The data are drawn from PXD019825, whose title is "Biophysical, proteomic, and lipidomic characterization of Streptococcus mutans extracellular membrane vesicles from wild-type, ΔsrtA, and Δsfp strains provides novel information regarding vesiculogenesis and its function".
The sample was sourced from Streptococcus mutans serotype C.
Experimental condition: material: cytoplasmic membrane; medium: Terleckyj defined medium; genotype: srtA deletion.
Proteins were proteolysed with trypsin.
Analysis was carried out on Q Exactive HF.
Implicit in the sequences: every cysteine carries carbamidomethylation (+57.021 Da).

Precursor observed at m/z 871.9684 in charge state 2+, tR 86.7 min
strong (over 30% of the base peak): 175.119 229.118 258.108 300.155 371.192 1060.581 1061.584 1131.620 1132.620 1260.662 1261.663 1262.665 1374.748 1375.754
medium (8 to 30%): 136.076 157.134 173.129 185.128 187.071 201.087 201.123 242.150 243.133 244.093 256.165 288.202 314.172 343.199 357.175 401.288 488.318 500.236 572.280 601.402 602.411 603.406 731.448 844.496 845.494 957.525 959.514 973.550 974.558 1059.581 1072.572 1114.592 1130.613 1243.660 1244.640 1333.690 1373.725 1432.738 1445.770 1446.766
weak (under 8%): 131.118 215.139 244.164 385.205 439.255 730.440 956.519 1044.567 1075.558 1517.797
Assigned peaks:
* 175.119 = y1
* 288.202 = y2
* 401.288 = y3
* 488.318 = y4
* 601.402 = y5
* 730.440 = y6
* 1059.581 = y9
* 1130.613 = y10
* 229.118 = b2
* 300.155 = b3
* 371.192 = b4
* 201.123 = a2
* 343.199 = a4
* 256.165 = int AAL
* 258.108 = int DAA
* 314.172 = int ALE
* 357.175 = int NEL
* 385.205 = int AALE
Leading candidate: LDAALEASQNELSLIR - very strong, 99%
PTMs: none | Theoretical neutral mass: 1741.9210 Da | Error: +0.7 ppm | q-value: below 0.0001